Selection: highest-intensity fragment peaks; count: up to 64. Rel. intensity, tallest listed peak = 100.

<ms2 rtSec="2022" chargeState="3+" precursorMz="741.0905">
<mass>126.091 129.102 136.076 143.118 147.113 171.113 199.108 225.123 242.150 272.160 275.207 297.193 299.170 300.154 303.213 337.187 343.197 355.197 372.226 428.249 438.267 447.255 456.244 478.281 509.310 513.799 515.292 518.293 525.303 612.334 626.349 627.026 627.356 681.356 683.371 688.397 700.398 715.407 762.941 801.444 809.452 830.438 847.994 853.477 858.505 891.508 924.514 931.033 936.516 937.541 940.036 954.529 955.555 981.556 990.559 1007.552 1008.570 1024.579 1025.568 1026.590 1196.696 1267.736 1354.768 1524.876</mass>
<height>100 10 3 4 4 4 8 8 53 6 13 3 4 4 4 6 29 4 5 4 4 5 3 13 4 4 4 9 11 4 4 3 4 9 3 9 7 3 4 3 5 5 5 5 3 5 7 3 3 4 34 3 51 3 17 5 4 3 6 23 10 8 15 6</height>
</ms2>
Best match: none found
Observed mass: 2220.250 Da

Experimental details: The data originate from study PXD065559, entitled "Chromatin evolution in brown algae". Sample details: organism: Undaria pinnatifida; medium: Provasoli enriched seawater; extract: acid-extracted histones, in-gel trypsin digest; method: Orbitrap Astral, data-dependent acquisition. Enzyme used for proteolysis: trypsin. Acquired with HCD fragmentation.